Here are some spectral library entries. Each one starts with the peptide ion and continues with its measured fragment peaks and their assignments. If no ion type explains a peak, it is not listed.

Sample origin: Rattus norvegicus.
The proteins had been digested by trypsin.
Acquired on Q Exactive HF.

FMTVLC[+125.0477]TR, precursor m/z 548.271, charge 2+
86.097 465 imm(L/I)
104.053 179 imm(M)
112.087 25 imm(R-NH3)
120.081 827 imm(F)
173.129 330 internal-TV-CO
175.119 179 y_1
183.113 55 internal-TV-H2O
201.123 123 internal-TV
205.100 41 internal-MT-CO
215.085 26 internal-MT-H2O
233.093 50 internal-MT
251.121 939 a_2
259.139 69 y_2-NH3
276.169 66 y_2
279.116 206 b_2
314.206 34 internal-TVL
362.153 129 b_3-H2O
380.165 56 b_3
465.730 49 y_7-H2O 2+
487.197 112 y_3-NH3
504.223 175 y_3
600.279 46 y_4-NH3
617.308 598 y_4
716.376 301 y_5
817.423 999 y_6
930.447 51 y_7-H2O
948.464 127 y_7
Match confidence: confident, 99%

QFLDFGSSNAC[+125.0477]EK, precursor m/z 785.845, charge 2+
120.081 632 imm(F)
129.102 412 y_1-H2O
130.086 145 y_1-NH3
147.112 263 y_1
201.124 121 internal-LD-CO
229.118 336 internal-LD
235.106 148 internal-DF-CO
248.139 942 a_2
258.121 444 b_2-H2O
258.145 94 y_2-H2O
259.104 136 b_2-NH3
263.099 72 internal-DF
276.131 463 b_2
371.207 183 b_3-H2O
372.191 374 b_3-NH3
389.218 232 b_3
486.235 331 b_4-H2O
487.221 327 b_4-NH3
504.210 445 y_3
575.246 247 y_4
633.295 60 b_5-H2O
689.288 153 y_5
776.322 273 y_6
776.839 399 precursor-H2O 2+
777.338 455 precursor-H2O 2+ M+1
863.353 323 y_7
903.344 75 y_8-NH3
920.375 999 y_8
1067.443 605 y_9
1165.432 87 y_10-NH3
1182.471 517 y_10
Match confidence: confident, 99%

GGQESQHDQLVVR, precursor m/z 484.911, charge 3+
101.071 599 imm(Q)
102.055 372 imm(E)
110.071 587 imm(H)
115.050 413 b_2
175.119 999 y_1
243.108 107 b_3
257.159 137 y_2-NH3
274.186 218 y_2
373.257 297 y_3
433.746 368 y_7 2+
489.263 195 y_8-NH3 2+
541.289 221 y_9 2+
596.810 261 y_10-H2O 2+
614.395 222 y_5
661.328 334 y_11-NH3 2+
729.421 402 y_6
866.477 231 y_7
Match confidence: confident, 99%